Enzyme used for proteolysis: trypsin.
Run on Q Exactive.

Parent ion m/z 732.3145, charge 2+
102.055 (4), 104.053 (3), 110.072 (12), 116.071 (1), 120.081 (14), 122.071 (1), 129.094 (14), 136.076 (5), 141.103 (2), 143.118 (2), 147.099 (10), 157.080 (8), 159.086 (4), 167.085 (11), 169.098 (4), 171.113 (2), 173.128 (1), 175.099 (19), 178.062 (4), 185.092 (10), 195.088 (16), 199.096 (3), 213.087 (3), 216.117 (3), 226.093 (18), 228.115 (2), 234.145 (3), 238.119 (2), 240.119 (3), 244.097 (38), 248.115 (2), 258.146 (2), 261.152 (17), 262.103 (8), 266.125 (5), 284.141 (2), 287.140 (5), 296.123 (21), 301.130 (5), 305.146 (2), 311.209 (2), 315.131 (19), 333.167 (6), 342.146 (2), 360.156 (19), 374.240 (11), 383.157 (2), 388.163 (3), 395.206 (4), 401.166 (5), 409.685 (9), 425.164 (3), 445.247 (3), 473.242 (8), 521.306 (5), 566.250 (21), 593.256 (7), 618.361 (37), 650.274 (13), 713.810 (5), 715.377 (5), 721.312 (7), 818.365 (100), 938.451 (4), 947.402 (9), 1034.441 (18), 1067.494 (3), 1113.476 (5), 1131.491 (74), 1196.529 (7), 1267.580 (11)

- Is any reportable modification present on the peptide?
  Yes, list methylthio (MMTS) blocking on C13.

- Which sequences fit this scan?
  SSSAPSEPAGPAC(+45.99)TR (99%)

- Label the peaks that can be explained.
  425.164 y3, 593.256 y5, 650.274 y6, 721.312 y7, 818.365 y8, 409.685 y8(2+), 947.402 y9, 1034.441 y10, 1131.491 y11, 566.250 y11(2+), 262.103 b3, 1113.476 y11-H2O, 315.131 b4-H2O, 141.103 internal AP-CO, 169.098 internal AP, 185.092 internal PS, 102.055 Imm-E

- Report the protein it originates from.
  Reticulon (RTN3, Q6IFY8), residues 13 to 27.

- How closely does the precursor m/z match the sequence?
  Calculated m/z: 732.3163; error: -2.5 ppm.

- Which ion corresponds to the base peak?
  Ion y8 is the peak at m/z 818.365: the last 8 residues (PAGPACTR), charge 1+.

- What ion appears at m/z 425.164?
  At m/z 425.164: y3, corresponding to the last 3 residues (CTR), charge 1+.